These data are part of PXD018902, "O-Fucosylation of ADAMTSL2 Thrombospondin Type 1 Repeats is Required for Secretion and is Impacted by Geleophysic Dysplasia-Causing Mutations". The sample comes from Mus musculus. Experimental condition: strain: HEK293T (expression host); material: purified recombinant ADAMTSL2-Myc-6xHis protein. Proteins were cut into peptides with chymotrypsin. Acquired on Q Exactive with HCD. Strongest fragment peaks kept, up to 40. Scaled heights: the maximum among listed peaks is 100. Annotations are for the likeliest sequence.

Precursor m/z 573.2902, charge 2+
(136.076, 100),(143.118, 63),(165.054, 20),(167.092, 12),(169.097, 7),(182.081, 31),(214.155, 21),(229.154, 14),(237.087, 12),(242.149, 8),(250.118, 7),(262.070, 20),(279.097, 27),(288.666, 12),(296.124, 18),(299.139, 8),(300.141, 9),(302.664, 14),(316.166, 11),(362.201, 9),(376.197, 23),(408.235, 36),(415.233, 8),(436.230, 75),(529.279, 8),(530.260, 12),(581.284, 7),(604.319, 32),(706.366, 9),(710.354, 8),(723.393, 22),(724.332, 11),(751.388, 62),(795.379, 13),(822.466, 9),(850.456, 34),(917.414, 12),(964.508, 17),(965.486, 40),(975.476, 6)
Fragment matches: 136.08 -> immonium Y; 143.12 -> a1; 169.10 -> PA internal; 182.08 -> y1; 214.16 -> a2; 242.15 -> b2; 279.10 -> y2-NH3; 296.12 -> y2; 302.66 -> b6++; 316.17 -> PAF internal; 376.20 -> b7++; 408.24 -> a4; 415.23 -> PAFV internal; 436.23 -> b4; 529.28 -> PAFVN internal; 604.32 -> b6; 710.35 -> y6; 723.39 -> a7; 751.39 -> b7; 822.47 -> a8; 850.46 -> b8; 964.51 -> b9; 975.48 -> y9
Sequence: [Carbamidomethyl]-IAGHPAFVNY
Match confidence: medium, 75%
Next best: IAGH[Carbamidomethyl]PAFVNY (very low, 5%)
Measured neutral mass: 1144.566 Da